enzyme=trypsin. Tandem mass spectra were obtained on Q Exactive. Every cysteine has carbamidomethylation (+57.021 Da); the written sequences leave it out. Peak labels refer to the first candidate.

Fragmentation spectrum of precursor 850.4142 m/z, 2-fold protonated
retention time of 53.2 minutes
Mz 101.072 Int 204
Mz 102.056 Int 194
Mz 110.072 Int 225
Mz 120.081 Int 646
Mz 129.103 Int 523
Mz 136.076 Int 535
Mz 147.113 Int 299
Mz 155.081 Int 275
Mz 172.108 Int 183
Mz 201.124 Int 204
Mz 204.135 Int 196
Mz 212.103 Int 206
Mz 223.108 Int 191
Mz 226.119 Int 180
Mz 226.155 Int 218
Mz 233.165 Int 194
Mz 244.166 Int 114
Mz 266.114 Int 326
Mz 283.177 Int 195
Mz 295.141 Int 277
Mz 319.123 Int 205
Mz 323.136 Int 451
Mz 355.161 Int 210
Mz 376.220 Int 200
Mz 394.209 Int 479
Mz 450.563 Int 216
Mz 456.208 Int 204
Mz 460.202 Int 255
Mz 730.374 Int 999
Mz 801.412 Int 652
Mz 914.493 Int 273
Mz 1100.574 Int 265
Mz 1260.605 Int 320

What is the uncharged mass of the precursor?
Take the m/z, subtract 1.00728, multiply what remains by 2, and you get 1698.814 Da.

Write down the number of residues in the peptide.
Length: 16 residues.

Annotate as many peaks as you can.
101.072 Imm-Q, 102.056 a1, 129.103 y1-H2O, 147.113 y1, 155.081 internal GP, 204.135 y2, 212.103 internal GPG, 266.114 b3-H2O, 323.136 b4-H2O, 355.161 internal PEQ, 376.220 y4, 456.208 internal PEQT, 460.202 internal CWL, 730.374 y7, 801.412 y8, 914.493 y9, 1100.574 y10, 1260.605 y11

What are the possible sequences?
EGPGVCWLAPEQTAGK
Estimated probability: 0.99
Other possibilities: -

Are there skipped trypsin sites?
Count: 0.

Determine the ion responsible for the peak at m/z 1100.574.
m/z 1100.574, ion y10, the last 10 residues (WLAPEQTAGK), charge 1+.

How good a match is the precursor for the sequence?
The theoretical m/z is 850.4091, which gives an error of +6.1 ppm.

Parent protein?
Aminopeptidase B (RNPEP, F6Y2D5), residues 193 to 208.